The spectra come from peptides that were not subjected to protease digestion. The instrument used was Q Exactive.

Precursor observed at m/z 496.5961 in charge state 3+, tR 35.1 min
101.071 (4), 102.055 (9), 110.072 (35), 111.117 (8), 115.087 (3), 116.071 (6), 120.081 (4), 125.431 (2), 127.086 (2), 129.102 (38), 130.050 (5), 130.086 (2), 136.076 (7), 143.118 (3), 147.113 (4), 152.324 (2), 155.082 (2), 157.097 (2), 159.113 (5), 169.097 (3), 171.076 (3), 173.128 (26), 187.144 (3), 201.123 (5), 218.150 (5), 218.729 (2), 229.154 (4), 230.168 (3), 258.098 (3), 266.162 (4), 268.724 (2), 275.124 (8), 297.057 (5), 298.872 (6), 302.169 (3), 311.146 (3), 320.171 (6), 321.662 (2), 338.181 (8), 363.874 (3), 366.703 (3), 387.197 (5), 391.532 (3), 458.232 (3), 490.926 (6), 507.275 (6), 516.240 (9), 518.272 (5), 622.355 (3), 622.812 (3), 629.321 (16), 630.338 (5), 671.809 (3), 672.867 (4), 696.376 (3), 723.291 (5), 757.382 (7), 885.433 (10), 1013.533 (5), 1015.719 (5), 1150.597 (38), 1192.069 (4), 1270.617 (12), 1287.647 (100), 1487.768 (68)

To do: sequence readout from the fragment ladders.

Precursor m/z = 496.5961, charge = 3+, neutral mass = 1486.766 Da.

y ions: C-terminus first, starting mass water plus a proton (19.018):
y1 116.071: +97.053 = P
y3 387.197: +271.126 = a gap that fits D + R (order open)
y4 516.240: +129.043 = E
y5 629.321: +113.081 = L/I
y6 757.382: +128.061 = Q
y7 885.433: +128.051 = Q
y8 1013.533: +128.100 = K
y9 1150.597: +137.064 = H
y10 1287.647: +137.050 = H
How far from the last y ion to MH+? 200.13 = a gap that fits L/I + S, or T + V (order open)

b ladder from the N-terminus, baseline proton = 1.007:
b2 201.123: +200.116 = a gap that fits L/I + S, or T + V (order open)
b3 338.181: +137.058 = H

Reading, N- to C-terminus: [200.116 Da]HHKQQLE[271.126 Da]P (unresolved stretches are given as masses). Each L may be isoleucine.

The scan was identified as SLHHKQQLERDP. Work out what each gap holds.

- SL: calculated 200.116, observed 200.116
- RD: calculated 271.128, observed 271.126
The peptide's calculated mass is 1486.764 Da.

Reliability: 0.99
Labelled peaks: Q immonium at 101.071, E immonium at 102.055, H immonium at 110.072, y1 at 116.071, a2 at 173.128, b2 at 201.123, HK internal at 266.162, HH internal at 275.124, b5^2 at 302.169, b3-18 at 320.171, b3 at 338.181, y3 at 387.197, p-17^3 at 490.926, y8^2 at 507.275, y4 at 516.240, y5 at 629.321, y6 at 757.382, y7 at 885.433, y8 at 1013.533, y9 at 1150.597, y10-17 at 1270.617, y10 at 1287.647, p at 1487.768